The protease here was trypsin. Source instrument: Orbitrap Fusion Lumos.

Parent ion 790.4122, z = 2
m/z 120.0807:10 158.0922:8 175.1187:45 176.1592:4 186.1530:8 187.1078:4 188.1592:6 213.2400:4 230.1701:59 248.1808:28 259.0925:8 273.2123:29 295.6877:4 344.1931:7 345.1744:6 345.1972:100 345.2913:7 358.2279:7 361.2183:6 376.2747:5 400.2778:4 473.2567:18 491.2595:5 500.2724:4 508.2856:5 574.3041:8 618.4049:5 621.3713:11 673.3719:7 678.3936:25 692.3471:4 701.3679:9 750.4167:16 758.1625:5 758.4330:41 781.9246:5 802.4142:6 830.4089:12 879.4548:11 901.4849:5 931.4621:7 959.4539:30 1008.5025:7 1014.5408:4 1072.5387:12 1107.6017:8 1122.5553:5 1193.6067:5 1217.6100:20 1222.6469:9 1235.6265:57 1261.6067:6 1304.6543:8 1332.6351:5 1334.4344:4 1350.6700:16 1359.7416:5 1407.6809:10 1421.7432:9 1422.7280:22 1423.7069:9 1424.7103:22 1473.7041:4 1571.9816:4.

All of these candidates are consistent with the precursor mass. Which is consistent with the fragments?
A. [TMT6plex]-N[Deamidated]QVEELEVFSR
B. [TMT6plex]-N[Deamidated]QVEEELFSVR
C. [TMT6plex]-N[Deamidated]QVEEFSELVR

B, that is, [TMT6plex]-N[Deamidated]QVEEELFSVR. Matched b and y fragment ions: 11 for A, 14 for B and 9 for C.

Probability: 0.99
Assigned peaks: 120.0807: immonium F, 158.0922: y1-NH3, 175.1187: y1, 187.1078: int SV, 230.1701: cleaved tag, 259.0925: int EE, 344.1931: y3-NH3, 345.1972: b1, 361.2183: y3, 473.2567: b2, 491.2595: y4-NH3, 508.2856: y4, 621.3713: y5, 673.3719: a4, 701.3679: b4, 750.4167: y6, 802.4142: a5, 830.4089: b5, 879.4548: y7, 931.4621: a6, 959.4539: b6, 1008.5025: y8, 1072.5387: b7, 1217.6100: y10-H2O, 1235.6265: y10